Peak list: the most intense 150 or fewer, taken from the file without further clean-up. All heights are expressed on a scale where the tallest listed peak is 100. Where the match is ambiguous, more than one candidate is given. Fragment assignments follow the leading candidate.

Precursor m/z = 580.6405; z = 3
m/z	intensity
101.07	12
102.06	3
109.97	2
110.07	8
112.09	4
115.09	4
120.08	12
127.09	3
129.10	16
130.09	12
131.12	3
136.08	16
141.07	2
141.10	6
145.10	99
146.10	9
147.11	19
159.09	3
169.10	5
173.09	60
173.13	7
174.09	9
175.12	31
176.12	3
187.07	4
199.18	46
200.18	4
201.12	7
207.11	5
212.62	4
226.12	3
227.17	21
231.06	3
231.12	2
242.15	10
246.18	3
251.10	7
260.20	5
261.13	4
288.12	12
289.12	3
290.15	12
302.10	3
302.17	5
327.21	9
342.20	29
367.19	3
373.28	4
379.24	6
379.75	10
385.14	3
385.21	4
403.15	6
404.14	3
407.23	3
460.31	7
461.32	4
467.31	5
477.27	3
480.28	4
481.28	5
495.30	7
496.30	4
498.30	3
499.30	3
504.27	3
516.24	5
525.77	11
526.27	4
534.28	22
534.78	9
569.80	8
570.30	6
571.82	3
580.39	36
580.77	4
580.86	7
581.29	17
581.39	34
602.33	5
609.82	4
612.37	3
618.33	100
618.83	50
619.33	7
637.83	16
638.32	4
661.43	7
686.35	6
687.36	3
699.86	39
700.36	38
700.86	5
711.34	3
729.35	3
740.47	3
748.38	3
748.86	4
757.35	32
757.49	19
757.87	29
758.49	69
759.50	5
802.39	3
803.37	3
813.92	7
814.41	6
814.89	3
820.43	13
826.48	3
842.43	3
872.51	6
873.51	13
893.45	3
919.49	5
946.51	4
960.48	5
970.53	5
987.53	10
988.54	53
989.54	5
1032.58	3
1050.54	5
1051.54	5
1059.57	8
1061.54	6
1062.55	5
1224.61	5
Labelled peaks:
101.07 imm(Q)
102.06 imm(E)
112.09 imm(R-NH3)
136.08 imm(Y)
175.12 y1
176.12 y1 isotope
199.18 a2
200.18 a2 isotope
226.12 int(APG)
227.17 b2
290.15 y2
342.20 b3
495.30 int(LQRP)
496.30 int(LQRP) isotope
516.24 y4
525.77 y9-NH3^2
526.27 y9-NH3^2 isotope
534.28 y9^2
534.78 y9^2 isotope
569.80 y10^2
570.30 y10^2 isotope
609.82 y11-NH3^2
618.33 y11^2
618.83 y11^2 isotope
619.33 y11^2 2nd isotope
699.86 y12^2
700.36 y12^2 isotope
700.86 y12^2 2nd isotope
748.86 y13-NH3^2
813.92 y14^2
Suggested sequence: LLDYPAPGLQRPEDR, 0.99
Mods: none | Share of listed intensity explained: 35% | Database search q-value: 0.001 | From protein: Equilibrative nucleoside transporter 3 (Slc29a3, Q99P65) | Protein's organism: Mus musculus | Residues whose order the peaks leave open: P7-R11, P12-E13

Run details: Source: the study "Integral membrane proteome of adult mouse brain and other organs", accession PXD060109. This sample is of Mus musculus origin. Experimental condition: genotype: wild type; material: kidney; extract: integral membrane fraction (carbonate-extracted); time: adult. Proteins were subjected to digestion with trypsin.